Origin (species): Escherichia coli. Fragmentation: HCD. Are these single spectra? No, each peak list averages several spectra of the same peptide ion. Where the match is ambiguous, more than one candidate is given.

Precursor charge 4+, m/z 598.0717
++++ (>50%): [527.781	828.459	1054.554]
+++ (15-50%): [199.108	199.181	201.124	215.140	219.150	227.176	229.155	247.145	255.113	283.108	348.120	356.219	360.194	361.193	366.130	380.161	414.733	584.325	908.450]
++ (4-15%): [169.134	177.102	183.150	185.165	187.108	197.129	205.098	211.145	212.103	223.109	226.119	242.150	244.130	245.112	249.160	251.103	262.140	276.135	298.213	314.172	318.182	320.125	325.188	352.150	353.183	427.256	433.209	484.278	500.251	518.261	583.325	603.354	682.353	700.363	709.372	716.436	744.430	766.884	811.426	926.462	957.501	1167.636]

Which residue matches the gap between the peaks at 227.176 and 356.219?
The gap is 129.043, which matches glutamate (E), residue mass 129.043.

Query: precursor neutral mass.
Take the m/z, subtract 1.00728, multiply what remains by 4, and you get 2388.258 Da.

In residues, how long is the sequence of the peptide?
21 residues long.

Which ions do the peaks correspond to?
1054.554 (y9), 527.781 (y9++), 828.459 (y7), 348.120 (int DSY-H2O), 199.181 (a2), 584.325 (y10++), 356.219 (b3), 414.733 (y7++), 366.130 (int DSY), 227.176 (b2), 245.112 (y2-NH3), 251.103 (int SY), 682.353 (int PERAID), 744.430 (b7), 223.109 (int SY-CO), 766.884 (y13++), 244.130 (y2-H2O), 262.140 (y2), 709.372 (y12++), 957.501 (y8), 700.363 (y12-H2O++), 433.209 (int GFLD), 183.150 (int IP-CO), 427.256 (int LELA), 211.145 (int IP), 276.135 (int AGF), 177.102 (int GF-CO), 205.098 (int GF), 811.426 (y7-NH3), 716.436 (a7), 1167.636 (y10), 318.182 (int GFL), 242.150 (int LAG), 314.172 (int ELA)

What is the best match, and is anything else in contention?
ILELAGFLDSYIPEPERAIDK (99%)

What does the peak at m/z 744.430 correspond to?
The ion observed at m/z 744.430 is b7. It represents the first 7 residues (ILELAGF), charge 1+.

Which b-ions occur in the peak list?
b2, b3 and b7.